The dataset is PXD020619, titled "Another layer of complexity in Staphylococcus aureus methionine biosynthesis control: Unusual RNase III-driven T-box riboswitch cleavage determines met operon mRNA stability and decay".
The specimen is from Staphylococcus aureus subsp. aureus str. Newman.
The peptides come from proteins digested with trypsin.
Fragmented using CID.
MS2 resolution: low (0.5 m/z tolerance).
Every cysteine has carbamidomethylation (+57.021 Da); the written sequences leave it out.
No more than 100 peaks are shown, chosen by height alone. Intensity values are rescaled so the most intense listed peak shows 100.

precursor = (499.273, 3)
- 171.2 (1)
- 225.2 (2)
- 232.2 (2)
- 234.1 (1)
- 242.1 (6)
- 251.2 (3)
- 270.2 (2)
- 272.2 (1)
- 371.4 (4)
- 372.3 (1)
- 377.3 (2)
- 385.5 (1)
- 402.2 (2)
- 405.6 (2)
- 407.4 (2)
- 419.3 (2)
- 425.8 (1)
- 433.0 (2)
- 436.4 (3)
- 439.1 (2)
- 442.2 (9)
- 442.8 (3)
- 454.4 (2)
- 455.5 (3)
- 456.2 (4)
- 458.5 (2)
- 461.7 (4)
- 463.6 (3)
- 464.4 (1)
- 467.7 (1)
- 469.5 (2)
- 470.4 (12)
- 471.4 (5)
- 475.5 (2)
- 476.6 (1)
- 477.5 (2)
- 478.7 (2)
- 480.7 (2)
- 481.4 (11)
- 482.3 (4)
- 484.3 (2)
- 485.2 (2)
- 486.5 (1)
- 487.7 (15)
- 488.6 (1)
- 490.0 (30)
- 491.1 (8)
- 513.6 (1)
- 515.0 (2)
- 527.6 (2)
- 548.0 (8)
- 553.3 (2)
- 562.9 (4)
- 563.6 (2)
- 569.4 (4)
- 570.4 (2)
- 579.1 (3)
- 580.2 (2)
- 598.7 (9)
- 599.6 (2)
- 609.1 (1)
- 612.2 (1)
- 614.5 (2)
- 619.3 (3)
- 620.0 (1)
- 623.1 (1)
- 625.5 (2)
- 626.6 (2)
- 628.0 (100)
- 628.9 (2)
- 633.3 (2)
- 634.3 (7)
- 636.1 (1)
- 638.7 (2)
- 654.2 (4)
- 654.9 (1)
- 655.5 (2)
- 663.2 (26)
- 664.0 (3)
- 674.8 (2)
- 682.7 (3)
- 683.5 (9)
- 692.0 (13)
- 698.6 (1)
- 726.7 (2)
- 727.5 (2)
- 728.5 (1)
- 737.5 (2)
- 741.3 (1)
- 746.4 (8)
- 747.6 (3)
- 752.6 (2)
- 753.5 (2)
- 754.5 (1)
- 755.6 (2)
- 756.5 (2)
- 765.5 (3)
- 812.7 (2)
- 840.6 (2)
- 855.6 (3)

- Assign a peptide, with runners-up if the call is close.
  IQCIVEAEHLKR
Reliability: 99%
Not ruled out: n/a

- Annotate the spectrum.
  553.3	y4
442.2	y7²⁺
548.0	y9²⁺
628.0	y10²⁺
692.0	y11²⁺
242.1	b2
402.2	b3

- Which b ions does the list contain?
  b2 and b3.